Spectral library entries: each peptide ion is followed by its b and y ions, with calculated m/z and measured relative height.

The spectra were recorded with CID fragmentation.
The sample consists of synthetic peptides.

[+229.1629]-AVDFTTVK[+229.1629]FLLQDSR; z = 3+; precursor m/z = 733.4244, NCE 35
262.151 43 y2
301.207 4 b1
377.178 2 y3
400.276 4 b2
505.237 2 y4
515.303 31 b3
618.321 6 y5
660.900 24 b8(2+)
662.371 4 b4
667.903 4 y9(2+)
718.427 12 y10(2+)
763.419 2 b5
768.951 2 y11(2+)
790.976 14 b10(2+)
842.485 22 y12(2+)
847.518 10 b11(2+)
864.466 2 b6
878.473 4 y7
899.999 6 y13(2+)
911.548 8 b12(2+)
949.533 8 y14(2+)
963.535 2 b7
969.061 100 b13(2+)
1012.577 12 b14(2+)

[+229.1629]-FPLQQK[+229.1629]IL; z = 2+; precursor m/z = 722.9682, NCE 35
377.239 45 b1
474.291 2 b2
486.326 1 y6(2+)
534.853 9 y7(2+)
587.375 11 b3
600.879 34 b6(2+)
602.444 9 y3
657.421 62 b7(2+)
715.434 6 b4
730.502 6 y4
843.493 5 b5
858.561 8 y5
971.645 4 y6
1068.698 100 y7

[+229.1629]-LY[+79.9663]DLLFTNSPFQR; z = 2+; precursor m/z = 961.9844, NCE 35
303.178 1 y2
343.254 8 b1
374.690 1 y6(2+)
450.246 3 y3
547.299 30 y4
555.291 1 y9(2+)
586.284 12 b2
611.833 2 y10(2+)
634.331 22 y5
669.346 1 y11(2+)
701.311 100 b3
748.374 24 y6
790.861 7 y12(2+)
814.395 38 b4
849.421 54 y7
927.479 63 b5
996.490 39 y8
1074.547 30 b6
1109.574 23 y9
1175.595 2 b7
1222.658 72 y10
1289.638 13 b8
1337.685 7 y11
1376.670 8 b9
1473.723 2 b10
1580.714 4 y12
1748.850 6 b12

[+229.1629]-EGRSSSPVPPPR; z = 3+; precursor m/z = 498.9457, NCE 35
175.119 7 y1
233.642 11 y4(2+)
272.172 4 y2
286.671 16 b3(2+)
330.187 4 b4(2+)
331.703 5 y6(2+)
359.213 9 b1
369.224 9 y3
373.703 7 b5(2+)
416.234 4 b2
417.219 33 b6(2+)
465.746 11 b7(2+)
466.277 97 y4
515.280 100 b8(2+)
563.806 29 b9(2+)
565.346 7 y5
568.812 19 y11(2+)
612.333 18 b10(2+)
659.367 1 b4
660.859 17 b11(2+)
662.398 44 y6
749.430 5 y7
833.431 2 b6
836.462 6 y8
923.495 5 y9
930.484 1 b7
1029.553 6 b8

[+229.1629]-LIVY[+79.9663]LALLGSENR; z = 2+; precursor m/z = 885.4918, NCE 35
289.162 9 y2
338.175 2 y6(2+)
343.254 53 b1
418.204 4 y3
430.235 3 y8(2+)
456.338 54 b2
505.237 29 y4
555.407 45 b3
562.258 66 y5
608.292 5 y10(2+)
657.826 13 y11(2+)
675.342 58 y6
714.368 24 y12(2+)
788.426 43 y7
798.436 21 b4
859.463 68 y8
911.520 48 b5
972.547 19 y9
982.558 70 b6
1095.642 100 b7
1208.726 51 b8
1215.577 21 y10
1265.747 12 b9
1314.645 53 y11
1427.729 51 y12
1481.822 7 b11
1595.865 22 b12